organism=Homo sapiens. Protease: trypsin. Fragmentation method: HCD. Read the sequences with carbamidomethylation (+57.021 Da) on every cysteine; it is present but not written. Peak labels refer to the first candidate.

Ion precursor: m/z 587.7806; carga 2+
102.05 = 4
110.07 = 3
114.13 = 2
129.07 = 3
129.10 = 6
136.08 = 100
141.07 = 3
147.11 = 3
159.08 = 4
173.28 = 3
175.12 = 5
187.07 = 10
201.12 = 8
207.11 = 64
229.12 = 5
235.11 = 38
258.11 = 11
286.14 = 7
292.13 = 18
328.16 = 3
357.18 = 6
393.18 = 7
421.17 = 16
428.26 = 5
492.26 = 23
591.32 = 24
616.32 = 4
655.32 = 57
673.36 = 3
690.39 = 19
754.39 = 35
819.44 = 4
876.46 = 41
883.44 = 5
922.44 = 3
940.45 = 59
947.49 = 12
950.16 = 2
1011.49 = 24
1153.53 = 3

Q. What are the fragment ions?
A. 175.12 = y1; 492.26 = y4; 655.32 = y5; 328.16 = y5(2+); 754.39 = y6; 883.44 = y7; 940.45 = y8; 1011.49 = y9; 235.11 = b2; 292.13 = b3; 421.17 = b4; 428.26 = y4-CH4SO; 591.32 = y5-CH4SO; 690.39 = y6-CH4SO; 819.44 = y7-CH4SO; 876.46 = y8-CH4SO; 922.44 = y8-H2O; 947.49 = y9-CH4SO; 207.11 = a2; 129.07 = AG internal; 159.08 = GE-CO internal; 187.07 = GE internal; 201.12 = EV-CO internal; 229.12 = EV internal; 258.11 = AGE internal; 286.14 = GEV internal; 357.18 = AGEV internal; 102.05 = E immonium; 136.08 = Y immonium

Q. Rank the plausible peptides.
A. YAGEVYGM[+15.9949]IR
Match probability: 0.99
Close rivals: none close

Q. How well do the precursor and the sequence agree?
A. m/z (calc) = 587.7817; error = -1.9 ppm.

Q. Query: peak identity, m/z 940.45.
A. The peak at m/z 940.45 is assigned to y8, which represents the last 8 residues (GEVYGMIR), charge 1+.